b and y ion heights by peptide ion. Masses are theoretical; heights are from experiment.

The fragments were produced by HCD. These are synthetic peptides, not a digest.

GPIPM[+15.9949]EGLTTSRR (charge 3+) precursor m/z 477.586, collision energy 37
155.081 100 b2
175.119 29 y1
268.166 6 b3
395.730 23 y7 2+
460.251 19 y8 2+
533.769 15 y9 2+
582.296 60 y10 2+
620.347 6 y5
638.838 6 y11 2+
790.453 2 y7
919.496 6 y8

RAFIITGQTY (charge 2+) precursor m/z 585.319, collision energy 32
182.081 72 y1
228.146 2 b2
283.129 61 y2
301.195 3 b5 2+
351.719 6 b6 2+
375.214 8 b3
411.187 2 y3
488.298 44 b4
494.782 8 b9 2+
569.257 3 y5
601.382 93 b5
702.430 57 b6
759.451 48 b7
887.510 100 b8
988.557 20 b9

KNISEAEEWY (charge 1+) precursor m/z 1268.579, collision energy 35
182.081 10 y1
243.145 48 b2
356.229 73 b3
368.160 18 y2
443.261 28 b4
572.304 69 b5
643.341 67 b6
772.384 71 b7
901.426 100 b8
1087.505 43 b9

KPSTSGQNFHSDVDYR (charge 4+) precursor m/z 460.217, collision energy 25
175.119 7 y1
226.155 14 b2
227.108 2 y3 2+
279.648 4 b6 2+
313.187 4 b3
338.182 88 y2
343.677 5 b7 2+
377.672 2 y6 2+
400.698 3 b8 2+
414.235 21 b4
427.527 3 y10 3+
446.201 25 y7 2+
453.209 32 y3
501.267 17 b5
519.736 29 y8 2+
552.278 6 y4
558.288 24 b6
570.589 3 y15 3+
576.757 100 y9 2+
640.786 12 y10 2+
643.792 25 b12 2+
667.305 7 y5
669.297 34 y11 2+
686.347 10 b7
693.326 64 b13 2+
712.813 9 y12 2+
754.337 18 y6
891.396 10 y7

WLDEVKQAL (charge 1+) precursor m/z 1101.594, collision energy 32
300.171 33 b2
331.198 12 y3
415.198 39 b3
459.293 100 y4
544.240 81 b4
558.361 17 y5
643.309 46 b5
771.404 11 b6
899.462 83 b7
970.499 42 b8